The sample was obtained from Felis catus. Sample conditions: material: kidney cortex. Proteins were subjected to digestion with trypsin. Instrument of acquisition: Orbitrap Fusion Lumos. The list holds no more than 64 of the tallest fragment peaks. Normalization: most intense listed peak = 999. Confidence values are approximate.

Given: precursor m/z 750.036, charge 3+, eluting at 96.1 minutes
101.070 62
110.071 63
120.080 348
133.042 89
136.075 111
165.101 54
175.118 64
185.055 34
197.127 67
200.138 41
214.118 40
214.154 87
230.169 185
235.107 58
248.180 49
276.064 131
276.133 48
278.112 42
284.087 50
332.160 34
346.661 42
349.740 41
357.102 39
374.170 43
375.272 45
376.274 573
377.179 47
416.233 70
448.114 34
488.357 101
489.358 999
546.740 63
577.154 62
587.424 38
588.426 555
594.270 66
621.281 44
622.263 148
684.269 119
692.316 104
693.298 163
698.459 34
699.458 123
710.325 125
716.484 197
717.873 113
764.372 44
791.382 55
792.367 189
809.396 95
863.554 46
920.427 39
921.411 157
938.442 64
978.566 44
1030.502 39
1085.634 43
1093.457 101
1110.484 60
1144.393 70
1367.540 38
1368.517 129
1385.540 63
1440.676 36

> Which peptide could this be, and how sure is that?
QLMEHAVEGDC(cam)DFQVLK(tmt) (very strong, 99%)

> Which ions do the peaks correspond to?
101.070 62 a1+
110.071 63 H immonium
120.080 348 F immonium
133.042 89 C(cam) immonium
136.075 111 ?
165.101 54 ?
175.118 64 ?
185.055 34 ?
197.127 67 ?
200.138 41 ?
214.118 40 ?
214.154 87 a2+
230.169 185 cleaved tag
235.107 58 ?
248.180 49 ?
276.064 131 int(DC(cam))
276.133 48 int(FQ)
278.112 42 ?
284.087 50 ?
332.160 34 ?
346.661 42 b6-H2O++
349.740 41 ?
357.102 39 ?
374.170 43 int(LME)
375.272 45 ?
376.274 573 y1+
377.179 47 ?
416.233 70 ?
448.114 34 int(GDC(cam)D)
488.357 101 ?
489.358 999 y2+
546.740 63 b10-H2O++
577.154 62 ?
587.424 38 ?
588.426 555 y3+
594.270 66 ?
621.281 44 b5-H2O+
622.263 148 b5-NH3+
684.269 119 b12-H2O++
692.316 104 b6-H2O+
693.298 163 b6-NH3+
698.459 34 ?
699.458 123 y4-NH3+
710.325 125 b6+
716.484 197 y4+
717.873 113 ?
764.372 44 ?
791.382 55 b7-H2O+
792.367 189 b7-NH3+
809.396 95 b7+
863.554 46 y5+
920.427 39 b8-H2O+
921.411 157 b8-NH3+
938.442 64 b8+
978.566 44 ?
1030.502 39 ?
1085.634 43 ?
1093.457 101 b10-NH3+
1110.484 60 b10+
1144.393 70 ?
1367.540 38 b12-H2O+
1368.517 129 b12-NH3+
1385.540 63 b12+
1440.676 36 ?

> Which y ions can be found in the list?
y1, y2, y3, y4 and y5.